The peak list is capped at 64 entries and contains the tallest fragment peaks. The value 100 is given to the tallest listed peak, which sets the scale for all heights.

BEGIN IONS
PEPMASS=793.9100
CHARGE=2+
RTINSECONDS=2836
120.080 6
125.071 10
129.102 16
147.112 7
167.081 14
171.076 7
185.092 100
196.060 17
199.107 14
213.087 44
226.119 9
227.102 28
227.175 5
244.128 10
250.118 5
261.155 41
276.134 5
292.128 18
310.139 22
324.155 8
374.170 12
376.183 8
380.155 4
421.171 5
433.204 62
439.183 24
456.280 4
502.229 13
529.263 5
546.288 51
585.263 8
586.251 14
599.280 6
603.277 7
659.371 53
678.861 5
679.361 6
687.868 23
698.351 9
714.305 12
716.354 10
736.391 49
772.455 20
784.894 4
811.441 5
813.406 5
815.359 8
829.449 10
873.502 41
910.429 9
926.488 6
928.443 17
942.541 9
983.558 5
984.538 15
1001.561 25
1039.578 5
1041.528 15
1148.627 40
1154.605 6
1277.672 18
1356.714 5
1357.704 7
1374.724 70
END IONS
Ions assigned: 120.080 -> imm(F), 129.102 -> y1-H2O, 147.112 -> y1, 185.092 -> a2, 199.107 -> int. PE-CO, 213.087 -> b2, 227.102 -> int. PE, 227.175 -> int. II, 244.128 -> y2-NH3, 261.155 -> y2, 276.134 -> int. FQ, 292.128 -> b3-H2O, 310.139 -> b3, 324.155 -> int. PPE, 374.170 -> int. PEF, 376.183 -> y3, 421.171 -> b4-H2O, 433.204 -> y4, 439.183 -> b4, 456.280 -> int. QTII, 502.229 -> int. PEFQ, 529.263 -> y5-NH3, 546.288 -> y5, 586.251 -> b5, 599.280 -> int. PPEFQ, 603.277 -> int. PEFQT, 659.371 -> y6, 678.861 -> y12-H2O(2+), 679.361 -> y12-H2O(2+) M+1, 687.868 -> y12(2+), 714.305 -> b6, 736.391 -> y13(2+), 772.455 -> y7, 784.894 -> precursor-H2O(2+), 815.359 -> b7, 873.502 -> y8, 910.429 -> b8-H2O, 928.443 -> b8, 983.558 -> y9-H2O, 984.538 -> y9-NH3, 1001.561 -> y9, 1041.528 -> b9, 1148.627 -> y10, 1154.605 -> b10, 1277.672 -> y11, 1356.714 -> y12-H2O, 1357.704 -> y12-NH3, 1374.724 -> y12
Peptide call: DPPEFQTIIIGDNK 0.99
Modified residues: none
Elemental formula: C71H111N17O24
Theoretical neutral mass: 1585.7988 Da
Explained intensity: 88%
Bond coverage: 13 of 13
Order not fixed by the main ion series: none

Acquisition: Sample origin: Homo sapiens. MS2 fragmentation method: HCD.